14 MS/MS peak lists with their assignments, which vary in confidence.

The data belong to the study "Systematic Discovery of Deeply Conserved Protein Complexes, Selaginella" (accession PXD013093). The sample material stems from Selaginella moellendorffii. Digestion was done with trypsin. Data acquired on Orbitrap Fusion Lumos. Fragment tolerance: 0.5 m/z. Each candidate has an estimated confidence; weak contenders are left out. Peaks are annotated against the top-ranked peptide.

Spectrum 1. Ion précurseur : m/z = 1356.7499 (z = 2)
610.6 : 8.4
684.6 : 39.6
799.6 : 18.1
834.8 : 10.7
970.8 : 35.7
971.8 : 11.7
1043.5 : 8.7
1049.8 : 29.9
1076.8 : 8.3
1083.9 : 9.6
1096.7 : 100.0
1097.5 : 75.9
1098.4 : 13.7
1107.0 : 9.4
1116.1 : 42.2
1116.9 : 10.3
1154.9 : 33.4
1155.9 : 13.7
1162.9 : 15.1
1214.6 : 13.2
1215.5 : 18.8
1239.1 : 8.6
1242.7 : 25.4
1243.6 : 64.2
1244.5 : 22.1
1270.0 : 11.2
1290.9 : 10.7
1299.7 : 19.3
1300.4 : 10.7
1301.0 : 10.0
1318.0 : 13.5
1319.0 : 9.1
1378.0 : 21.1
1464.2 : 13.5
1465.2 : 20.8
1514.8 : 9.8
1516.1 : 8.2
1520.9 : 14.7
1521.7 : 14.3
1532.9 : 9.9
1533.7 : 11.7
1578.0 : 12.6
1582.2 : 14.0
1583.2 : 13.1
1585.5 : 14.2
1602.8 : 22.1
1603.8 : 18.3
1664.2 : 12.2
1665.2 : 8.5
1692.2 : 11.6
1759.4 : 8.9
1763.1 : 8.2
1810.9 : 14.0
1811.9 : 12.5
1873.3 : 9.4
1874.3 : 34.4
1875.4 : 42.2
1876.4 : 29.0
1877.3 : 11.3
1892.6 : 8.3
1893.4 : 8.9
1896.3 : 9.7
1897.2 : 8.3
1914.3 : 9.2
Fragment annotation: 799.6: y6-17; 970.8: y8; 971.8: y8 13C; 1083.9: y9; 1116.1: y20^2; 1154.9: y10; 1155.9: y10 13C; 1270.0: y11 or b24^2; 1874.3: y17; 1875.4: y17 13C
Ranked matches:
  VVVAIPIFN(+0.98)GFTALDAIGPYEVLHR, probability 0.45
  VVVAIPIFNGFTALDAIGPYEVLHR isolated at M+1, probability 0.15
  none of these, probability 0.40
The extra dalton could be deamidation or an isotope peak.

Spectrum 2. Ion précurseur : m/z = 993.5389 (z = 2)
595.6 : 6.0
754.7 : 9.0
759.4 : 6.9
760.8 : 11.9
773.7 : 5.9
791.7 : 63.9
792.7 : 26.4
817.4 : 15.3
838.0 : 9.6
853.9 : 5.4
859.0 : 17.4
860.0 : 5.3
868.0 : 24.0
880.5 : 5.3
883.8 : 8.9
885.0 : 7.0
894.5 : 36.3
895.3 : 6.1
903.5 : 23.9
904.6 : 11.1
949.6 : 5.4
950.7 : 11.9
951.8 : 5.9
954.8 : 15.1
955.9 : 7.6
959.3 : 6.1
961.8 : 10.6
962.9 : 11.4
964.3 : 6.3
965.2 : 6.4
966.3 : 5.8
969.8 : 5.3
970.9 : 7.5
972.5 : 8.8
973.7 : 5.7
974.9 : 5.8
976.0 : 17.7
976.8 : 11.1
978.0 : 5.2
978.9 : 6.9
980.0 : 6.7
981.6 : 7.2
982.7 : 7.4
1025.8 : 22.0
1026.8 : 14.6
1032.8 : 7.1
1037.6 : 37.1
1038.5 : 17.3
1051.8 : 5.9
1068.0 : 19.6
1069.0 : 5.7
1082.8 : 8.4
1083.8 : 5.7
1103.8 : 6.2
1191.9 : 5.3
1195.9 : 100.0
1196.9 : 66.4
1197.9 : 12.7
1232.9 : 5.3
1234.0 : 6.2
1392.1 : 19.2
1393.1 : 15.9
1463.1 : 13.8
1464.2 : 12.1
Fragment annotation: 595.6: y6; 754.7: b8; 760.8: b17^2; 773.7: y8-18; 791.7: y8; 792.7: y8 13C; 817.4: b18^2; 883.8: b9; 894.5: b20-18^2; 954.8: b10; 955.9: b10 13C; 961.8: y10; 1025.8: b11; 1026.8: b11 13C; 1032.8: y11; 1082.8: b12; 1083.8: b12 13C; 1103.8: y12; 1195.9: b13; 1196.9: b13 13C; 1232.9: y13; 1392.1: b15; 1393.1: b15 13C; 1463.1: b16; 1464.2: b16 13C
Ranked matches:
  RPSGVSAVEAAGLPVAGLTAY, probability 0.99

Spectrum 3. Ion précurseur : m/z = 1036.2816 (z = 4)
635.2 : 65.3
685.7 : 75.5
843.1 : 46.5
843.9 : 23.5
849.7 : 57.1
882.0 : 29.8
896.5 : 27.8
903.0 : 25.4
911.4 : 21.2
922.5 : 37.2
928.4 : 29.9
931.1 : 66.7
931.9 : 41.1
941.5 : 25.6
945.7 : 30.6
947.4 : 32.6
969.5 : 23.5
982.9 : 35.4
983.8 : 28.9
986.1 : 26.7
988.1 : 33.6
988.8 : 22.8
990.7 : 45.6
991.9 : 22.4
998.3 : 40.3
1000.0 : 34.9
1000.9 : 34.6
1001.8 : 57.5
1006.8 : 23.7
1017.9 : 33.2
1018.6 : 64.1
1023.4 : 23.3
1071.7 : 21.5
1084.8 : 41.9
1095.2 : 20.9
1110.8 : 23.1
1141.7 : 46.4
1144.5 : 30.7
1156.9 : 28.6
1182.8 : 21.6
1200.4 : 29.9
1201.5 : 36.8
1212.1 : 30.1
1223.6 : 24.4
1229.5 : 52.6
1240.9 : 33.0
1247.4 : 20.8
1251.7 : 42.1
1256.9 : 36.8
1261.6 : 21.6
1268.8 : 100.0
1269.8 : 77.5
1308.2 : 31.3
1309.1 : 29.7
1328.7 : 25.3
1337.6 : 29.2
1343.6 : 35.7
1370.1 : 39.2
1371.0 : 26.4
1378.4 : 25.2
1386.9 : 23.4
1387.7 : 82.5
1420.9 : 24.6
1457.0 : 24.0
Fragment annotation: 1071.7: b11; 1084.8: b22^2; 1182.8: b12-17; 1201.5: y22^2; 1256.9: b13; 1308.2: b26^2; 1343.6: b27^2; 1370.1: b14; 1386.9: b28^2
Ranked matches:
  ISASSLEQAIAQGIVDTGLDVVLYGLASTPAM(+15.99)FN(+0.98)STVTER, probability 0.25
  ISASSLEQAIAQ(+0.98)GIVDTGLDVVLYGLASTPAM(+15.99)FNSTVTER, probability 0.20
  ISASSLEQAIAQGIVDTGLDVVLYGLASTPAM(+15.99)FNSTVTER isolated at M+1, probability 0.20
  ISASSLEQ(+0.98)AIAQGIVDTGLDVVLYGLASTPAM(+15.99)FNSTVTER, probability 0.15
  none of these, probability 0.20
The extra dalton could be deamidation or an isotope peak.

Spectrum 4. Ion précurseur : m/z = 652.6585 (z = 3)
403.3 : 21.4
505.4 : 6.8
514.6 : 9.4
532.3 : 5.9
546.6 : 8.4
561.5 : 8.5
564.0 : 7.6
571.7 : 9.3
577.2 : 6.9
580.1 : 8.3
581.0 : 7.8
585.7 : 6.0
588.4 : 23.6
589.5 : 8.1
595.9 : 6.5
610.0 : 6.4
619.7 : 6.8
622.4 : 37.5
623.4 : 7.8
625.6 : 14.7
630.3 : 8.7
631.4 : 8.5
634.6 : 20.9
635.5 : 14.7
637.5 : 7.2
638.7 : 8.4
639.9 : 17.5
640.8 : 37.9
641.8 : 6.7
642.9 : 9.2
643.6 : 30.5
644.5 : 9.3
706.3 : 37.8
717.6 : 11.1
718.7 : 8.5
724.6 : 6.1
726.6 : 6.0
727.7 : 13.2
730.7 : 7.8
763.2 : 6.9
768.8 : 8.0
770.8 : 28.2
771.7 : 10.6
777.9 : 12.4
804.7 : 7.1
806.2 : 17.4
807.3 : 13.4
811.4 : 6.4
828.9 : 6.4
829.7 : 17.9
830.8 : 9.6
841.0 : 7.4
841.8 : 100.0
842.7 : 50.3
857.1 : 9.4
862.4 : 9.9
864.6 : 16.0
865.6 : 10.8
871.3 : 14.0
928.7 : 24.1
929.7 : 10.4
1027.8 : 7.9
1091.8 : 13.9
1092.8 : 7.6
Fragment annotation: 403.3: y3; 514.6: y8^2; 546.6: b10^2; 564.0: y9^2; 588.4: y5; 589.5: y5 13C; 717.6: y6; 727.7: y12^2; 730.7: b7; 829.7: b8; 830.8: b8 13C; 864.6: y7; 865.6: y7 13C; 871.3: y15^2; 928.7: b9; 929.7: b9 13C; 1027.8: y8; 1091.8: b10; 1092.8: b10 13C
Ranked matches:
  LTTGEDLVVYFEGQPMR isolated at M+1, probability 0.99

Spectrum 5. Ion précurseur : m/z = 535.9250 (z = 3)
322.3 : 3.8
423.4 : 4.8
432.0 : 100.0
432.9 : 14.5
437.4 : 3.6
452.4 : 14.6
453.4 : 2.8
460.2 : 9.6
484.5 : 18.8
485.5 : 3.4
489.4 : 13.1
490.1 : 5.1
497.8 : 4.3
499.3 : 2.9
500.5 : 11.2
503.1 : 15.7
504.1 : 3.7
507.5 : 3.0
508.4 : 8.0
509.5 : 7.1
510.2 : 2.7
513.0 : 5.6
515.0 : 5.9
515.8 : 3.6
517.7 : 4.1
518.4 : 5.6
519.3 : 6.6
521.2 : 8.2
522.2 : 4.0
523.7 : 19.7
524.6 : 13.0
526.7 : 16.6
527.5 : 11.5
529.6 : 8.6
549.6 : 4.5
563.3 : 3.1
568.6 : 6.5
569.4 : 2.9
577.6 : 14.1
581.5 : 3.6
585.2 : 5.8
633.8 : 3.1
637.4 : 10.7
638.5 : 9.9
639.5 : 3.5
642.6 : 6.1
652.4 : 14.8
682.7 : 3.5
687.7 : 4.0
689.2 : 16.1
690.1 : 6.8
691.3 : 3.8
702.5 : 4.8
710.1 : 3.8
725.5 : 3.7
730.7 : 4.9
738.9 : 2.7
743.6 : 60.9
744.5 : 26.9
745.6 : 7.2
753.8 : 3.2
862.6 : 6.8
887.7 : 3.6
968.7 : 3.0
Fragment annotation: 322.3: y2; 432.0: y7^2; 437.4: y3; 500.5: b4; 508.4: y4; 637.4: y5; 725.5: b7-18; 743.6: b7; 744.5: b7 13C; 862.6: y7; 968.7: b9
Ranked matches:
  LKEESGVPQEADM(+15.99)R isolated at M+1, probability 0.99

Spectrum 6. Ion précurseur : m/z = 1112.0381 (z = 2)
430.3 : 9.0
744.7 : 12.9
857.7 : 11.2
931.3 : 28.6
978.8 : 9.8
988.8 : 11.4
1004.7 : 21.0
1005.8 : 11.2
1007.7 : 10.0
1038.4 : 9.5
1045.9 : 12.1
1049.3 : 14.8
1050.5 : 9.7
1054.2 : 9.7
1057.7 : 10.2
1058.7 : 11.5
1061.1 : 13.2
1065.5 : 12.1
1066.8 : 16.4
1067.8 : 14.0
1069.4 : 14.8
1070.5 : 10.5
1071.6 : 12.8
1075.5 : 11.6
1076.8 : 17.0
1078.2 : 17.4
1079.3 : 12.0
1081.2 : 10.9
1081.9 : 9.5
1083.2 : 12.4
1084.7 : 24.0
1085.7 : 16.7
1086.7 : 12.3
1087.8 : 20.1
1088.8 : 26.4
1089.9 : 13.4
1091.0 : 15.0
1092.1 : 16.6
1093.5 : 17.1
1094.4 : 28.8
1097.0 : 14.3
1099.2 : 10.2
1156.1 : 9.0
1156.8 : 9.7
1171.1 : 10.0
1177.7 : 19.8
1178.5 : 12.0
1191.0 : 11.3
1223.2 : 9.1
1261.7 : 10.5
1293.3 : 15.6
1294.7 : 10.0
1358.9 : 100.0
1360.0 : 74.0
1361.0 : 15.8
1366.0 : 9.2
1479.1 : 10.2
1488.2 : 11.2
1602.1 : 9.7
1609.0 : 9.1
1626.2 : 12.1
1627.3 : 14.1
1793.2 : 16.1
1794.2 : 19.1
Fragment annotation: 430.3: y4; 744.7: y7; 857.7: y8; 931.3: y16^2; 988.8: y17^2; 1004.7: y9; 1005.8: y9 13C; 1038.4: y18^2; 1191.0: y10; 1261.7: y11; 1358.9: y12; 1360.0: y12 13C; 1366.0: b11; 1479.1: b12; 1793.2: b15; 1794.2: b15 13C
Ranked matches:
  FVDMENKPAWFLEANPEGK isolated at M+1, probability 0.95

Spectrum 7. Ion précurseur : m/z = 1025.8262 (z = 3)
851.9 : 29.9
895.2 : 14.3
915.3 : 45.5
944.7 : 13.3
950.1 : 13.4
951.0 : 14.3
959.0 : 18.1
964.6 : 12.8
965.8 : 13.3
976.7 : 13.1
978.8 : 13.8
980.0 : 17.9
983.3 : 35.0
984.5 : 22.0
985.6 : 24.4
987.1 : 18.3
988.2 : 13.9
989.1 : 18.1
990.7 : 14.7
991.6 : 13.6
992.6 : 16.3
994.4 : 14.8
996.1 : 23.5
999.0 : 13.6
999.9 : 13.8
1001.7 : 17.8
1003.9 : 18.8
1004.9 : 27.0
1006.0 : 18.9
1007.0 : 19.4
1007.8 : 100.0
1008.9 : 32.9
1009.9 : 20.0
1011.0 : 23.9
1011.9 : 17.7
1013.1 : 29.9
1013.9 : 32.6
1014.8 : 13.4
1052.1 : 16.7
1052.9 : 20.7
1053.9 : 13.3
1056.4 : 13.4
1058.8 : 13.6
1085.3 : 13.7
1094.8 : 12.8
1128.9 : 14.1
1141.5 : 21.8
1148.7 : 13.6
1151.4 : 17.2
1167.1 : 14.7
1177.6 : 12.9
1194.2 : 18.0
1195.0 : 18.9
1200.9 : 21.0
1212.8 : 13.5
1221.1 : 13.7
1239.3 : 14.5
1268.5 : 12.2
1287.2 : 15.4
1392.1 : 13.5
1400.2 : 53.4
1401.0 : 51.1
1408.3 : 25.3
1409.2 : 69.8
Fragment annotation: -
Ranked matches: none found

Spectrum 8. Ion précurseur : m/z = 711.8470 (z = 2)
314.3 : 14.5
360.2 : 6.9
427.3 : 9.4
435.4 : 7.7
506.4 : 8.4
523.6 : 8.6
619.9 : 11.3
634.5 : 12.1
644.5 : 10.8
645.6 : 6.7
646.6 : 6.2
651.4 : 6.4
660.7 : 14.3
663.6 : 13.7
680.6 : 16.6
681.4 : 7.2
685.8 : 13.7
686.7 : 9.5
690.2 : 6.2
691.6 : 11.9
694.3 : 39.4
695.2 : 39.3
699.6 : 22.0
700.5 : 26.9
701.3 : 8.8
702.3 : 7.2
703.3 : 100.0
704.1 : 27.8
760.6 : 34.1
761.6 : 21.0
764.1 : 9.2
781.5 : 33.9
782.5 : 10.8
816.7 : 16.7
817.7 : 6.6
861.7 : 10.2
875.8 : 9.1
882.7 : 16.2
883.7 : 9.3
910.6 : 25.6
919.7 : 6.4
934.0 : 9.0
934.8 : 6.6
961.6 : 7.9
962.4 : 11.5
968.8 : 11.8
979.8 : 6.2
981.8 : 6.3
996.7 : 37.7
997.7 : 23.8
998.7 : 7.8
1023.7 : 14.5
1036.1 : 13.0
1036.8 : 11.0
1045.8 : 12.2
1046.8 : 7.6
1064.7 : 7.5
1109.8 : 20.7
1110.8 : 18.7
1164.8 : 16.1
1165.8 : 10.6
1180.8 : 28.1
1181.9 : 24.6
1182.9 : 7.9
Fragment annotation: 314.3: b3; 427.3: b4; 680.6: y6; 681.4: y6 13C; 703.3: p-18^2; 781.5: y7; 782.5: y7 13C; 882.7: y8; 883.7: y8 13C; 979.8: y9-17; 996.7: y9; 997.7: y9 13C; 1109.8: y10; 1180.8: y11; 1181.9: y11 13C
Ranked matches:
  NQALNTTN(+0.98)GDVFK, probability 0.85
  none of these, probability 0.15

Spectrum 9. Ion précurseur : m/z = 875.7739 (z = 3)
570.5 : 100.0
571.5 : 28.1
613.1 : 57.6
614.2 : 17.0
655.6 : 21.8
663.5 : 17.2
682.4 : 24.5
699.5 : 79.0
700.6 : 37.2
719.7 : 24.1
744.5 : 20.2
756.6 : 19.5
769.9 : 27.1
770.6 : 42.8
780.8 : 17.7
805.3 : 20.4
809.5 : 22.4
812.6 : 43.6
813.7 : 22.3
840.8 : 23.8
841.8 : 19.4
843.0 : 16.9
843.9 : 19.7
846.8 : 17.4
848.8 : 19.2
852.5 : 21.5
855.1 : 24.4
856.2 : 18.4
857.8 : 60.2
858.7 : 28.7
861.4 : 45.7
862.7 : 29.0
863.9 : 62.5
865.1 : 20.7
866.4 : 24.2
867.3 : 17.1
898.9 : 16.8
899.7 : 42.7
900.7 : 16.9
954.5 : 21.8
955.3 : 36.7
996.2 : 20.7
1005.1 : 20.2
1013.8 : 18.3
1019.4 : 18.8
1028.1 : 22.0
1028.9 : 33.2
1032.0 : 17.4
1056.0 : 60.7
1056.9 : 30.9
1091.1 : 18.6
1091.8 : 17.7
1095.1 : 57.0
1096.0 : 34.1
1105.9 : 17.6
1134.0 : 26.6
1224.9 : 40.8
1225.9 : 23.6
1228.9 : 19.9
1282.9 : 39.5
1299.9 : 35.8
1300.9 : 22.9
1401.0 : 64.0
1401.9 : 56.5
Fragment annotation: 570.5: y6; 571.5: y6 13C; 613.1: y12^2; 663.5: y13^2; 699.5: y7; 700.6: y7 13C; 805.3: b16-18^2; 812.6: y8; 813.7: y8 13C; 863.9: b17^2; 899.7: y9; 900.7: y9 13C; 1019.4: b20-18^2; 1224.9: y12; 1228.9: b12; 1299.9: b13; 1300.9: b13 13C; 1401.0: b14; 1401.9: b14 13C
Ranked matches:
  VLNVSTGELDEAATPEVSLEPGSGPR isolated at M+1, probability 0.90

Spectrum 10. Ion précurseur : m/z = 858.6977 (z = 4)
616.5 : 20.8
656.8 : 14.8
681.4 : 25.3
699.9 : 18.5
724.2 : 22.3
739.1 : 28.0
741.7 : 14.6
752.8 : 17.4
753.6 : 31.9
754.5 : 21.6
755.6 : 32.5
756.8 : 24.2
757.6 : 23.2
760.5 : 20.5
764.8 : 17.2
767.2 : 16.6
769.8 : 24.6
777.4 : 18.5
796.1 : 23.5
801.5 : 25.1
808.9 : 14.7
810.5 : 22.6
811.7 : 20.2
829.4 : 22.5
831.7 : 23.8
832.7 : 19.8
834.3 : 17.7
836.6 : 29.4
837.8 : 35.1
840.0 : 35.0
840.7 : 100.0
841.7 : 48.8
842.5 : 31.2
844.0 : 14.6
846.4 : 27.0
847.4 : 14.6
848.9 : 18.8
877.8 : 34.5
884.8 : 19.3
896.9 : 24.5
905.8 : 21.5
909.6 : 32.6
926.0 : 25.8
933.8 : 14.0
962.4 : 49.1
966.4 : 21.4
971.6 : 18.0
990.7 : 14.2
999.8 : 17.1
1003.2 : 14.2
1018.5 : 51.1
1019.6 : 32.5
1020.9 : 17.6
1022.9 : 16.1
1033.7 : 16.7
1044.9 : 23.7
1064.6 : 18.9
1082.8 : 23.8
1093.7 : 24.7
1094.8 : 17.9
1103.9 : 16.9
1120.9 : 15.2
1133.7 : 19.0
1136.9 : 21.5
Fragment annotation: 681.4: y5; 755.6: b7; 810.5: y6; 840.0: b16-18^2; 909.6: y7; 962.4: b18^2; 1018.5: y18^2 or b19^2; 1082.8: y19^2; 1093.7: y9; 1094.8: y9 13C
Ranked matches:
  INPLSMVPALETEEDGLLIDSVAIVEYLEEK isolated at M+2, probability 0.80
  none of these, probability 0.20

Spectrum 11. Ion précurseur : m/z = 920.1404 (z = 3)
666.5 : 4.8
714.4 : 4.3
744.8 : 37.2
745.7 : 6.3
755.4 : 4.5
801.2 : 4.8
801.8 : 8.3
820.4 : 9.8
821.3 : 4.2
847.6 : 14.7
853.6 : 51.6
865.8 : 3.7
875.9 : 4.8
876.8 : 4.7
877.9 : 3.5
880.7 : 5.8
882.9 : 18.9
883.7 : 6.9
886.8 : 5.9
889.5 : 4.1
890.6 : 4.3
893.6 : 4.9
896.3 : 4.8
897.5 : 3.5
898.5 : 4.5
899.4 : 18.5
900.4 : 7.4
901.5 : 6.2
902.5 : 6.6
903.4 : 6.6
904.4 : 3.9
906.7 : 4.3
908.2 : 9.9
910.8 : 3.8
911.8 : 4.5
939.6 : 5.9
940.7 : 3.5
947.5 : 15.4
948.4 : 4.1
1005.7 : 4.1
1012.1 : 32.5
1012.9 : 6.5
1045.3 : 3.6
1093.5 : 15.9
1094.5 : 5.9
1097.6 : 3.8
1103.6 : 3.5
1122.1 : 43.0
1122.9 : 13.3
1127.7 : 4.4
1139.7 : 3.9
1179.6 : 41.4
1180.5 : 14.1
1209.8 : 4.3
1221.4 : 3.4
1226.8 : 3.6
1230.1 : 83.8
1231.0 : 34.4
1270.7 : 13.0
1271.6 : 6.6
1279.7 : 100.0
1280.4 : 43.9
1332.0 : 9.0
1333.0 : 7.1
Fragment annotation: 744.8: y12^2; 801.8: y13^2; 847.6: b8-18 or y21-18^3; 853.6: y21^3; 880.7: y7; 882.9: y14^2; 947.5: y15^2; 1012.1: y16^2; 1093.5: y17^2; 1122.1: y18^2; 1179.6: y19^2; 1230.1: y20^2; 1270.7: b11; 1271.6: b11 13C; 1279.7: y21^2
Ranked matches:
  TVVTDGYEEYIRPILQ(+0.98)QEFLTSR, probability 0.65
  TVVTDGYEEYIRPILQQ(+0.98)EFLTSR, probability 0.20
The doubt is over which residue is modified.

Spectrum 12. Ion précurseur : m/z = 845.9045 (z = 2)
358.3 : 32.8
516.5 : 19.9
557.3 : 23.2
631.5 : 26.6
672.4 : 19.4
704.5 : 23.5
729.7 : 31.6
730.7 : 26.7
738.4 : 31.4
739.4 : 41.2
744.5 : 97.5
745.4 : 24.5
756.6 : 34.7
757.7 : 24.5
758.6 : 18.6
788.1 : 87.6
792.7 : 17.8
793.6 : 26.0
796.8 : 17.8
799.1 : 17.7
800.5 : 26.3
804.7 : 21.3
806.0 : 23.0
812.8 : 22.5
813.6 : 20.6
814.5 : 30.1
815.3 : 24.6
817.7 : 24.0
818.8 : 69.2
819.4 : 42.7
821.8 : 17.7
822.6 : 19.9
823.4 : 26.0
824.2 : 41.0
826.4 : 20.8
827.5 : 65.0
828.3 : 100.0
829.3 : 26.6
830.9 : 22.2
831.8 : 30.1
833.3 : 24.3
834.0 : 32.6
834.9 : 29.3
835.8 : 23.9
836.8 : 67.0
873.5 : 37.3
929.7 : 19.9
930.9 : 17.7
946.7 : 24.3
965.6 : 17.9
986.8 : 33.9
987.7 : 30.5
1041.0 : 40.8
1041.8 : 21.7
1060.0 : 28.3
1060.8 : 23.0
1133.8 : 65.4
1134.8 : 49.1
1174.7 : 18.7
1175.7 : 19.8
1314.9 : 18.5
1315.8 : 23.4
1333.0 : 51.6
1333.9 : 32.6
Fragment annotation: 358.3: y3; 516.5: y5; 557.3: b5; 631.5: y6; 704.5: b6; 738.4: y13^2; 744.5: y7; 745.4: y7 13C; 788.1: y14^2; 800.5: b7-17; 817.7: b7; 836.8: p-18^2; 873.5: y8; 946.7: b8; 986.8: y9; 1133.8: y10; 1134.8: y10 13C; 1174.7: b10; 1315.8: b12-17
Ranked matches:
  DVDNIM(+15.99)LELDGTPNK isolated at M+1, probability 0.99

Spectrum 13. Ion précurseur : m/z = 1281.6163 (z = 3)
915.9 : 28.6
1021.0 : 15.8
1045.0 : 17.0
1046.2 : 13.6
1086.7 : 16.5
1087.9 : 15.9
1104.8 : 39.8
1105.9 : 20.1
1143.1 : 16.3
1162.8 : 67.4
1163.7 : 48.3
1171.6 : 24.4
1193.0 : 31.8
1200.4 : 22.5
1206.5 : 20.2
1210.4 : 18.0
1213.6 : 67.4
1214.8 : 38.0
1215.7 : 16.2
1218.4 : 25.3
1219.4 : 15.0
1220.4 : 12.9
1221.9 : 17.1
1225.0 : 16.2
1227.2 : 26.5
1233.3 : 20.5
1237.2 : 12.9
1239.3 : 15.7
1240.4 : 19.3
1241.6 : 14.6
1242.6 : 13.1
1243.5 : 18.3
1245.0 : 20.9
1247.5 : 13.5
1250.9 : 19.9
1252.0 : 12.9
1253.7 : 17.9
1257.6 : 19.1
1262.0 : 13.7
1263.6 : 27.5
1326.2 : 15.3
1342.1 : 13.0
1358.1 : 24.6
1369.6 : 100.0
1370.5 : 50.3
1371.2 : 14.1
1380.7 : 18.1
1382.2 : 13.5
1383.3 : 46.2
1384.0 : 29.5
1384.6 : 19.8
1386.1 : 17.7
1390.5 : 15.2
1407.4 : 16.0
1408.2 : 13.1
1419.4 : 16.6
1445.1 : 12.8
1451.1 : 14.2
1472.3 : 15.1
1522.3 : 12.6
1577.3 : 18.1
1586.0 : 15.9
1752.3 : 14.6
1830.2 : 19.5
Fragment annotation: -
Ranked matches: no reliable match

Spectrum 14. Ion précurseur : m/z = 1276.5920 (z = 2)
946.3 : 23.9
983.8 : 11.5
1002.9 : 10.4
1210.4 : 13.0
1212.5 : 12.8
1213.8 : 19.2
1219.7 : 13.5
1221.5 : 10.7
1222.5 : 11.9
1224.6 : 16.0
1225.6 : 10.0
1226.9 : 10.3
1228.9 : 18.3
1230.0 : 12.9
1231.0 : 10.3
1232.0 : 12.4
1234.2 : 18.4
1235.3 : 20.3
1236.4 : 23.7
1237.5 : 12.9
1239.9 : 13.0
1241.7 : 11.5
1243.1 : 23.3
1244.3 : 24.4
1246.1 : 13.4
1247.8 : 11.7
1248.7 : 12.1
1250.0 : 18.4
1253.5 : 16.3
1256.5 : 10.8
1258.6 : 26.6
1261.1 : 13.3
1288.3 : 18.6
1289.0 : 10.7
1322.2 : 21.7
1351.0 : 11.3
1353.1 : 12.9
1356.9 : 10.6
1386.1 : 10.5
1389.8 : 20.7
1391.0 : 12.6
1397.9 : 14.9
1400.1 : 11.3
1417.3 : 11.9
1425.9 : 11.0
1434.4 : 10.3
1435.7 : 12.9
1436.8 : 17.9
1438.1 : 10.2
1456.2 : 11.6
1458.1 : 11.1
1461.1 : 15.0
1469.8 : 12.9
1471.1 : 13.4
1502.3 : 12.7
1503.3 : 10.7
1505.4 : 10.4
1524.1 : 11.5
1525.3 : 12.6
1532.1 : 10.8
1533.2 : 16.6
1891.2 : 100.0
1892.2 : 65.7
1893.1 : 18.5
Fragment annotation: 946.3: y17^2; 1002.9: y18^2 or b9-18; 1219.7: b12; 1389.8: y12; 1891.2: y17; 1892.2: y17 13C
Ranked matches:
  MDMVAIPDFAAGAM(+15.99)ENYGLVTYR isolated at M+1, probability 0.60
  none of these, probability 0.40